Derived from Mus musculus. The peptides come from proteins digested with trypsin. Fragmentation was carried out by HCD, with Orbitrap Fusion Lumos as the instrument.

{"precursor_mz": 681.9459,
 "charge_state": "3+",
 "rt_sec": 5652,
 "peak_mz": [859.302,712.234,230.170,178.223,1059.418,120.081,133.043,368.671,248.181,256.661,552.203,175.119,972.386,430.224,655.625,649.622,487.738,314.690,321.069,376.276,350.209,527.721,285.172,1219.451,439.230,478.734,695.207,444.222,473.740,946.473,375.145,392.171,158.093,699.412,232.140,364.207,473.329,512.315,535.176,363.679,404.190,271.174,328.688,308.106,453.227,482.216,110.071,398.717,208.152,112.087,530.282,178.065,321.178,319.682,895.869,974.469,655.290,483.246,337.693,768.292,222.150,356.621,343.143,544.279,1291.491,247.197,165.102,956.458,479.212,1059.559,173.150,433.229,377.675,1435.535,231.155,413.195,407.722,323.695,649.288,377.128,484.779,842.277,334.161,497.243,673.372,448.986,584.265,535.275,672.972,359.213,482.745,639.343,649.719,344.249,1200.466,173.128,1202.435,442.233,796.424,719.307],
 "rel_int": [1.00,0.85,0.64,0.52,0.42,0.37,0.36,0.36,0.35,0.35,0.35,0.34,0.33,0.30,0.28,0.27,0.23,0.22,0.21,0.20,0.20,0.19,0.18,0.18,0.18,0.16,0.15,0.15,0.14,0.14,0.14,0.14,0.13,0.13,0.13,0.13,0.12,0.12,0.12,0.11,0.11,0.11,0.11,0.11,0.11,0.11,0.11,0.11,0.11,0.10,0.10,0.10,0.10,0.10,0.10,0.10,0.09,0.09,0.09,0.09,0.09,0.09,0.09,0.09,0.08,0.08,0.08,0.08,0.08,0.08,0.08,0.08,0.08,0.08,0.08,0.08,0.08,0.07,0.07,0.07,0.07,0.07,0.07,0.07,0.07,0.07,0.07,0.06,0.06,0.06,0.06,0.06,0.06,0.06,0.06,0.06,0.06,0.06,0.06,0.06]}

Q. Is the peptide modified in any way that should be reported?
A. Yes. What should be reported: a TMT 6/10/11-plex tag on the N-terminus, phosphorylation on S3, carbamidomethylation on C7, carbamidomethylation on C11, carbamidomethylation on C12 and carbamidomethylation on C13.

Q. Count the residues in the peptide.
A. It contains 15 residues.

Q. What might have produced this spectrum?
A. (tmt)-RGS(ph)GSAC(cam)SLFC(cam)C(cam)C(cam)GR, probability 99%

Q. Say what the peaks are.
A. 175.119: y1+, 232.140: y2+, 392.171: y3+, 552.203: y4+, 712.234: y5+, 356.621: y5++, 859.302: y6+, 972.386: y7+, 1059.418: y8+, 1219.451: y9+, 222.150: b2++, 334.161: b4++, 377.675: b5++, 413.195: b6++, 158.093: y1-NH3+, 375.145: y3-NH3+, 535.176: y4-NH3+, 695.207: y5-NH3+, 842.277: y6-NH3+, 512.315: b3-H3PO4+, 256.661: b3-H3PO4++, 285.172: b4-H3PO4++, 328.688: b5-H3PO4++, 368.671: b5-H2O++, 364.207: b6-H3PO4++, 404.190: b6-H2O++, 444.222: b7-H3PO4++, 974.469: b8-H3PO4+, 487.738: b8-H3PO4++, 527.721: b8-H2O++, 544.279: b9-H3PO4++, 584.265: b9-H2O++, 649.288: precursor-H3PO4+++, 308.106: internal FC(cam), 321.069: internal C(cam)C(cam), 112.087: R-NH3 immonium, 120.081: F immonium, 133.043: C(cam) immonium, 230.170: cleaved tag